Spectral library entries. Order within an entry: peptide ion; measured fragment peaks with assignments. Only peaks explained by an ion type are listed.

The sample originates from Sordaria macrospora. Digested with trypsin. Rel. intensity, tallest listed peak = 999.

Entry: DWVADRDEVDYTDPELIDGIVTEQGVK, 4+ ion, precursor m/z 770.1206
227.102, 408 int. PE
227.173, 14 int. LI
229.119, 36 int. EV
251.103, 60 int. DY-CO
274.118, 339 a2
279.096, 42 int. DY
284.099, 125 b2-H2O
286.137, 65 int. VAD
302.113, 459 b2
303.203, 84 y3
314.136, 19 int. TDP
340.186, 212 int. PEL
342.130, 128 int. DPE
359.156, 21 int. TEQ
362.133, 39 int. DYT-H2O
371.230, 16 int. GIVT
380.143, 26 int. DYT
401.180, 116 b3
414.234, 38 y4-NH3
416.176, 25 int. TEQG
431.260, 107 y4
453.271, 37 int. PELI
455.213, 42 int. DPEL
472.220, 15 b4
495.169, 18 int. DYTD
542.294, 29 y5-H2O
560.306, 147 y5
568.297, 109 int. PELID
587.239, 19 b5
601.267, 16 b10++
625.321, 28 int. PELIDG
661.351, 629 y6
682.794, 18 b11++
742.414, 23 y7-H2O
743.352, 18 b6
760.419, 999 y7
858.364, 21 b7
873.508, 103 y8
894.878, 19 b15-H2O++
930.523, 463 y9
987.415, 263 b8
1027.539, 71 y10-H2O
1045.552, 729 y10
1086.485, 317 b9
1158.636, 225 y11
1201.511, 502 b10
1271.705, 75 y12
1364.573, 103 b11
1447.597, 37 b12-H2O
1465.630, 103 b12
1562.628, 35 b13-H2O
1563.620, 49 b13-NH3
1580.647, 558 b13
1806.755, 54 b15
Est. probability: 99%

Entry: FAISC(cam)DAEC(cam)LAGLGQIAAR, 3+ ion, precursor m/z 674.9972
143.118, 41 int. GL-CO
171.113, 34 int. GL
175.119, 92 y1
185.128, 13 int. AI
186.087, 29 int. GQ
191.118, 54 a2
201.123, 10 int. IS
219.113, 91 b2
242.149, 29 int. QI
246.156, 75 y2
276.065, 16 int. C(cam)D
299.172, 42 int. LGQ
300.167, 12 y3-NH3
317.193, 137 y3
332.197, 14 b3
363.096, 27 int. SC(cam)D
430.277, 128 y4
434.134, 28 int. SC(cam)DA
476.142, 20 int. C(cam)DAE
558.338, 110 y5
598.333, 20 y6-NH3
615.357, 999 y6
694.284, 73 b6
728.445, 132 y7
765.319, 77 b7
768.435, 13 y8-NH3
785.464, 872 y8
856.503, 515 y9
876.346, 39 b8-H2O
894.368, 97 b8
969.587, 66 y10
1036.373, 55 b9-H2O
1054.394, 127 b9
1167.467, 18 b10
Est. probability: 99%

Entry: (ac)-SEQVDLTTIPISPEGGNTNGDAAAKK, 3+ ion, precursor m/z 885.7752
183.149, 60 int. IP-CO
185.092, 15 int. SP
200.139, 17 int. AK
201.123, 20 int. IS
211.144, 48 int. IP
228.134, 11 int. QV
229.118, 17 int. DL
240.097, 104 int. EQ-H2O
241.081, 158 b2-H2O
258.108, 118 int. EQ
259.091, 55 b2
275.208, 21 y2
280.164, 24 int. PIS-H2O
298.175, 139 int. PIS
312.154, 22 int. DLT-H2O
316.187, 13 int. LTT
330.165, 21 int. DLT
343.160, 34 int. QVD
346.243, 16 y3
369.138, 73 b3-H2O
387.150, 257 b3
431.211, 19 int. DLTT
458.224, 20 a4
468.208, 17 b4-H2O
472.201, 21 int. EQVD
486.218, 171 b4
488.319, 42 y5
524.273, 17 int. PISPE
583.235, 30 b5-H2O
584.224, 12 b5-NH3
601.245, 126 b5
660.365, 18 y7
696.315, 11 b6-H2O
700.324, 13 y15-NH3++
714.330, 87 b6
774.404, 21 y8
797.361, 16 b7-H2O
805.401, 19 y17-NH3++
815.378, 22 b7
875.446, 25 y9
1046.517, 18 y11
1103.541, 95 y12
1311.642, 11 y14-H2O
1312.616, 19 y14-NH3
1329.643, 375 y14
1398.638, 15 y15-H2O
1416.674, 319 y15
1608.772, 46 y17-H2O
1609.804, 24 b15
1626.799, 999 y17
1739.882, 76 y18
1941.974, 55 y20
2055.076, 15 y21
Est. probability: 99%

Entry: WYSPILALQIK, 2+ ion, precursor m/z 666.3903
101.071, 18 imm(Q)
129.102, 13 y1-H2O
130.086, 18 y1-NH3
136.075, 60 imm(Y)
147.113, 91 y1
157.097, 53 int. SP-CO
159.091, 449 imm(W)
167.082, 20 int. SP-H2O
183.149, 128 int. PI-CO
185.092, 62 int. SP
185.129, 14 int. LA
211.144, 55 int. PI
214.157, 10 int. LQ-CO
242.150, 69 int. LQ
260.197, 83 y2
280.166, 94 int. SPI-H2O
298.176, 88 int. SPI
313.187, 79 int. ALQ
322.155, 973 a2
324.229, 78 int. PIL
350.150, 233 b2
370.245, 66 y3-H2O
371.228, 72 y3-NH3
388.254, 117 y3
395.266, 103 int. PILA
411.258, 62 int. SPIL
426.272, 84 int. LALQ
437.183, 174 b3
448.301, 86 y8++
482.812, 94 y9-H2O++
491.826, 15 y9++
501.338, 222 y4
508.348, 68 int. PILAL
572.376, 298 y5
636.407, 140 int. PILALQ
657.877, 20 precursor-NH3++
685.463, 474 y6
798.545, 161 y7
895.597, 785 y8
982.627, 999 y9
1145.701, 215 y10
Est. probability: 99%

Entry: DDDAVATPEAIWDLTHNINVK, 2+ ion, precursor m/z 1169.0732
171.111, 50 int. AV
173.092, 31 int. AT
187.071, 40 int. DA
227.103, 33 int. PE
231.061, 92 b2
272.162, 16 int. VAT
286.140, 82 int. DAV
298.140, 102 int. PEA
302.098, 98 int. DDA
343.197, 24 y3-NH3
346.088, 417 b3
357.177, 28 int. DAVA
360.224, 106 y3
389.130, 53 a4
399.116, 92 b4-H2O
399.188, 35 int. ATPE
401.168, 104 int. DDAV
411.224, 58 int. PEAI
417.125, 739 b4
473.309, 24 y4
498.184, 73 b5-H2O
516.193, 294 b5
559.236, 25 a6
569.218, 29 b6-H2O
587.230, 190 b6
587.349, 111 y5
660.284, 32 a7
670.267, 133 b7-H2O
688.276, 169 b7
724.408, 151 y6
825.449, 209 y7
875.964, 21 y15++
938.545, 162 y8
1036.531, 35 y9-NH3
1053.570, 205 y9
1080.479, 18 b11-H2O
1160.562, 31 precursor-NH3++
1222.615, 58 y10-NH3
1239.648, 382 y10
1352.730, 155 y11
1423.753, 51 y12
1631.860, 27 y14-H2O
1632.854, 179 y14-NH3
1649.862, 999 y14
1733.870, 21 y15-NH3
Est. probability: 99%